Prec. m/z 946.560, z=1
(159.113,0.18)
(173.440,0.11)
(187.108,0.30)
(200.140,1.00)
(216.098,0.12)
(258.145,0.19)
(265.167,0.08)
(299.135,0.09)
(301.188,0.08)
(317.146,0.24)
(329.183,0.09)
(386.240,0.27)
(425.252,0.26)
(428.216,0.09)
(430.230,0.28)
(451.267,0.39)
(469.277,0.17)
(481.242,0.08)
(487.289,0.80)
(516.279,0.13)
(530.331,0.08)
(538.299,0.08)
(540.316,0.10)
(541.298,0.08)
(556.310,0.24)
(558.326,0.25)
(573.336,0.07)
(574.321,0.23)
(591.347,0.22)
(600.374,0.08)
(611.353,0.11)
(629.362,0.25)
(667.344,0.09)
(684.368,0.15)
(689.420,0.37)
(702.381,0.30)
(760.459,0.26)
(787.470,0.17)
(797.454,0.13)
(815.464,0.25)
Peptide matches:
* SVAKTSQLL 0.99
Modified residues: none; Molecular formula: C41H75N11O14; Share of listed intensity explained: 70%; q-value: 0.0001; From protein: Regulator of nonsense transcripts 1 (UPF1, Q92900); Precursor neutral mass: 945.553 Da; Stretches of unproven order: S1-V2
Explained peaks: 689.420: y6; 760.459: y7; 187.108: b2; 258.145: b3; 386.240: b4; 487.289: b5; 574.321: b6; 702.381: b7; 815.464: b8; 469.277: b5-H2O; 556.310: b6-H2O; 684.368: b7-H2O; 797.454: b8-H2O; 159.113: a2; 787.470: a8; 200.140: int. AK; 216.098: int. SQ; 299.135: int. TSQ-H2O; 301.188: int. AKT; 317.146: int. TSQ; 329.183: int. SQL; 430.230: int. TSQL

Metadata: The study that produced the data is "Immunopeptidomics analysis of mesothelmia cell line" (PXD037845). The sample under study is from Homo sapiens. These peptides were analyzed without prior protease digestion. The mass spectrometer used for acquisition was Orbitrap Fusion.